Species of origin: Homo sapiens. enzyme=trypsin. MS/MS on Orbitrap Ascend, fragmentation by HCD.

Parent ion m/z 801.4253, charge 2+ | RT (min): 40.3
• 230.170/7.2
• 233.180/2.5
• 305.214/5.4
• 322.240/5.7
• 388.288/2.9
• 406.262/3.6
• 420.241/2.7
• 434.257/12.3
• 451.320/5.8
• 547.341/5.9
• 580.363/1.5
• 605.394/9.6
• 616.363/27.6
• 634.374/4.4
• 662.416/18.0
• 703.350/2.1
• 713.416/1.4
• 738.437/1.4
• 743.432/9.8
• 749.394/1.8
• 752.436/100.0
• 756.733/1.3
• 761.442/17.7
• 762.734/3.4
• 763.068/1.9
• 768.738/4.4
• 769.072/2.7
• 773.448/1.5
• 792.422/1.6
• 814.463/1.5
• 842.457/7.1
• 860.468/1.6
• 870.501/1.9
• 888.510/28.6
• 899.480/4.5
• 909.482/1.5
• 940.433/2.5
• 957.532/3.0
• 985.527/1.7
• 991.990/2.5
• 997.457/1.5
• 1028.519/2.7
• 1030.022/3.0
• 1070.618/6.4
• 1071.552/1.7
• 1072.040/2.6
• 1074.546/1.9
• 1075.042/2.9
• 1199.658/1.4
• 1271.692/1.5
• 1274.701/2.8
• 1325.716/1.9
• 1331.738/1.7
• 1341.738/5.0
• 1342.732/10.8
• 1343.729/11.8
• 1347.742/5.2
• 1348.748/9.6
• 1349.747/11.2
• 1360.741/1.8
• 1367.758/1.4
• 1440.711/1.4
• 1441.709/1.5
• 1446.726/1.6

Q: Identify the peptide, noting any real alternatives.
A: [TMTpro]-ELS[Phospho]PEGPGK[TMTpro]
Confidence: firm
Alternatives: none in contention

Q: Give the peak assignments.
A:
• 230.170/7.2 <unknown>
• 233.180/2.5 <unknown>
• 305.214/5.4 <cleaved tag>
• 322.240/5.7 <unknown>
• 388.288/2.9 <unknown>
• 406.262/3.6 <a1>
• 420.241/2.7 <unknown>
• 434.257/12.3 <b1>
• 451.320/5.8 <y1>
• 547.341/5.9 <b2>
• 580.363/1.5 <unknown>
• 605.394/9.6 <y3>
• 616.363/27.6 <b3-H3PO4>
• 634.374/4.4 <unknown>
• 662.416/18.0 <y4>
• 703.350/2.1 <unknown>
• 713.416/1.4 <b4-H3PO4>
• 738.437/1.4 <unknown>
• 743.432/9.8 <unknown>
• 749.394/1.8 <unknown>
• 752.436/100.0 <p-H3PO4++>
• 756.733/1.3 <unknown>
• 761.442/17.7 <unknown>
• 762.734/3.4 <unknown>
• 763.068/1.9 <unknown>
• 768.738/4.4 <unknown>
• 769.072/2.7 <unknown>
• 773.448/1.5 <y5-H2O>
• 792.422/1.6 <p-H2O++>
• 814.463/1.5 <unknown>
• 842.457/7.1 <b5-H3PO4>
• 860.468/1.6 <unknown>
• 870.501/1.9 <y6-H2O>
• 888.510/28.6 <y6>
• 899.480/4.5 <b6-H3PO4>
• 909.482/1.5 <unknown>
• 940.433/2.5 <b5>
• 957.532/3.0 <y7-H3PO4>
• 985.527/1.7 <unknown>
• 991.990/2.5 <unknown>
• 997.457/1.5 <b6>
• 1028.519/2.7 <unknown>
• 1030.022/3.0 <unknown>
• 1070.618/6.4 <y8-H3PO4>
• 1071.552/1.7 <unknown>
• 1072.040/2.6 <unknown>
• 1074.546/1.9 <unknown>
• 1075.042/2.9 <unknown>
• 1199.658/1.4 <unknown>
• 1271.692/1.5 <unknown>
• 1274.701/2.8 <unknown>
• 1325.716/1.9 <unknown>
• 1331.738/1.7 <unknown>
• 1341.738/5.0 <unknown>
• 1342.732/10.8 <unknown>
• 1343.729/11.8 <unknown>
• 1347.742/5.2 <unknown>
• 1348.748/9.6 <unknown>
• 1349.747/11.2 <unknown>
• 1360.741/1.8 <unknown>
• 1367.758/1.4 <unknown>
• 1440.711/1.4 <unknown>
• 1441.709/1.5 <unknown>
• 1446.726/1.6 <unknown>

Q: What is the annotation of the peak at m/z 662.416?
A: The ion observed at m/z 662.416 is y4. It represents the last 4 residues (GPGK), charge 1+.